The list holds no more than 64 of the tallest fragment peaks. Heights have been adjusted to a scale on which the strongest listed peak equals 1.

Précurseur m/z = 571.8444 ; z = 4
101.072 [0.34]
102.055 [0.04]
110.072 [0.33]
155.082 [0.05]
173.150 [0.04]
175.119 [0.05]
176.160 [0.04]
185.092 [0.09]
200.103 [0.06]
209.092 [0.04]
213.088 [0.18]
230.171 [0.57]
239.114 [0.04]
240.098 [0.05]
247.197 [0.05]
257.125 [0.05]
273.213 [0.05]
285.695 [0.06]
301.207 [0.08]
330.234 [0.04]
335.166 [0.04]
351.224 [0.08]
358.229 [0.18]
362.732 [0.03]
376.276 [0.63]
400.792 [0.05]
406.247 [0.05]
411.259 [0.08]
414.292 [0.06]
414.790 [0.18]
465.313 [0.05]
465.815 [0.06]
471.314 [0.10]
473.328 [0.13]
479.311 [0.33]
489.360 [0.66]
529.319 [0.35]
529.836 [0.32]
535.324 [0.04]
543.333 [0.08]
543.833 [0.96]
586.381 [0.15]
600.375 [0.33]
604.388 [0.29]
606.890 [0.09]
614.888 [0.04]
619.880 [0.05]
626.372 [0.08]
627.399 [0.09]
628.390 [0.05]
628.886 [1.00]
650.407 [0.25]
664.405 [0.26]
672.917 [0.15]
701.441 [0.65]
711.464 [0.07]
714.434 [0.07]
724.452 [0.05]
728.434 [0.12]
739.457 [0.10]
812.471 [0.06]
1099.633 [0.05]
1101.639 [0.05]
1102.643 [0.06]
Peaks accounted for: 101.072 = immonium Q | 102.055 = immonium E | 185.092 = int. PD-CO | 200.103 = int. AQ | 213.088 = int. PD | 230.171 = whole tag | 257.125 = int. QQ | 330.234 = a1+ | 351.224 = y4++ | 358.229 = b1+ | 376.276 = y1+ | 406.247 = y5-H2O++ | 414.790 = b3++ | 471.314 = b2+ | 479.311 = b4++ | 489.360 = y2+ | 535.324 = b5-NH3++ | 543.833 = b5++ | 586.381 = y3-H2O+ | 600.375 = b6++ | 604.388 = y3+ | 619.880 = b7-H2O++ | 628.886 = b7++ | 664.405 = b8++ | 701.441 = y4+ | 728.434 = b9++ | 812.471 = y5-NH3+
Possible peptides:
1. [+229.1629]-QLK[+229.1629]EELGAQQPDLK[+229.1629] - 0.99
Mods: a TMT 6/10/11-plex tag on the N-terminus, a TMT 6/10/11-plex tag on K3 and a TMT 6/10/11-plex tag on K14
Elemental formula: C93[13C]12H177N22[15N]3O30
Theoretical neutral mass: 2283.3407 Da
Precursor mass error: +3.4 ppm
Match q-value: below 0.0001
Source protein: Sepiapterin reductase (Spr, Q64105)
Species: Mus musculus
Residues whose order the peaks leave open: none

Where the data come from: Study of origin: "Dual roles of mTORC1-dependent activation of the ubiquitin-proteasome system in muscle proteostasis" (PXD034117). This one is from Mus musculus. Conditions of this sample: material: skeletal muscle. Proteolytic enzyme: trypsin. Spectra from Q Exactive HF.